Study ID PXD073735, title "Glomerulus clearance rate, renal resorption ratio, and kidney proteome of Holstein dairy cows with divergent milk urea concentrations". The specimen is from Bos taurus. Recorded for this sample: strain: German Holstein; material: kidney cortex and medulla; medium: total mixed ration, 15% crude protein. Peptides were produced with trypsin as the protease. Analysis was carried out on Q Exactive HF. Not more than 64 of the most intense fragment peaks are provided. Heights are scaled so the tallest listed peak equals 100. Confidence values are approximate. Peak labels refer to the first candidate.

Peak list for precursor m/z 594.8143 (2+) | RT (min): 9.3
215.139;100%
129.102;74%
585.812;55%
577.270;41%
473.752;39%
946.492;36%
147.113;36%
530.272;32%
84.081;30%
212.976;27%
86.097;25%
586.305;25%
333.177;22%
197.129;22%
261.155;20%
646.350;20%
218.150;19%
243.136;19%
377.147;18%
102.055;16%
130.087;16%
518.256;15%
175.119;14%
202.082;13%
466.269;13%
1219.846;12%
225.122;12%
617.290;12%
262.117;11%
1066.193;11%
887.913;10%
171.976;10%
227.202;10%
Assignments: 147.113 [y1] | 261.155 [y2] | 518.256 [y4] | 646.350 [y5] | 946.492 [y8] | 473.752 [y8++] | 243.136 [b2] | 129.102 [y1-H2O] | 130.087 [y1-NH3] | 225.122 [b2-H2O] | 102.055 [a1] | 215.139 [a2] | 585.812 [parent-H2O++] | 586.305 [parent-NH3++] | 202.082 [int SN] | 84.081 [imm. K-NH3] | 86.097 [imm. L/I]
Peptide: EISNVKQENK - 0.99
PTMs: none; Matched intensity: 66%; Cleavages seen: 5 of 9; From protein: Glycogen phosphorylase, liver form (PYGL, Q0VCM4); Protein's organism: Bos taurus; Stretches of unproven order: E1-I2, S3-V5, Q7-E8